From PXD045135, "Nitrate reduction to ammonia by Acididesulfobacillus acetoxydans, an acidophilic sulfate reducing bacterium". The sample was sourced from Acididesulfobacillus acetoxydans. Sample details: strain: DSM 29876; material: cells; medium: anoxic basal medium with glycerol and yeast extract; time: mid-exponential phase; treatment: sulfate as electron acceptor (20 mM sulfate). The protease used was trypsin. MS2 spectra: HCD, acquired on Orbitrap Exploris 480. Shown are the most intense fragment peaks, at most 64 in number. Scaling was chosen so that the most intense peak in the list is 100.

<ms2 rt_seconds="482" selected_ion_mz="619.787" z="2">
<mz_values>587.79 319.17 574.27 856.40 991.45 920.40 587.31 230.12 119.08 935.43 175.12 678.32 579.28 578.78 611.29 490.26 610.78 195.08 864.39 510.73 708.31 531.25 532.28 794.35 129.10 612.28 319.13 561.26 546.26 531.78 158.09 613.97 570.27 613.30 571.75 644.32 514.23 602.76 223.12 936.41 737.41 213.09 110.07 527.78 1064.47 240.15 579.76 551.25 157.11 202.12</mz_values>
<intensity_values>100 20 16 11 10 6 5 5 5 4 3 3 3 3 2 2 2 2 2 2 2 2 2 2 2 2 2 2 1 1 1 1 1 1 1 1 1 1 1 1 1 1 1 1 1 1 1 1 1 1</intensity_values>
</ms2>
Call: M[Oxidation]RAGEFPDGSR (confidence 99%)
Formula: C50H79N17O18S; Monoisotopic mass: 1237.5510 Da; Matched intensity: 67%; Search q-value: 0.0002; Organism: Acididesulfobacillus acetoxydans; Order not fixed by the main ion series: G4-E5, P7-D8, G9-S10
Peak identities:
  157.11 y_1-H2O
  158.09 y_1-NH3
  175.12 y_1
  319.17 y_3
  514.23 y_5-NH3
  531.25 y_5
  546.26 y_10++
  587.79 prec-CH4SO++
  610.78 prec-H2O++
  611.29 prec-H2O++ isotope
  644.32 b_6-CH4SO
  678.32 y_6
  708.31 b_6
  856.40 b_8-CH4SO
  864.39 y_8
  920.40 b_8
  935.43 y_9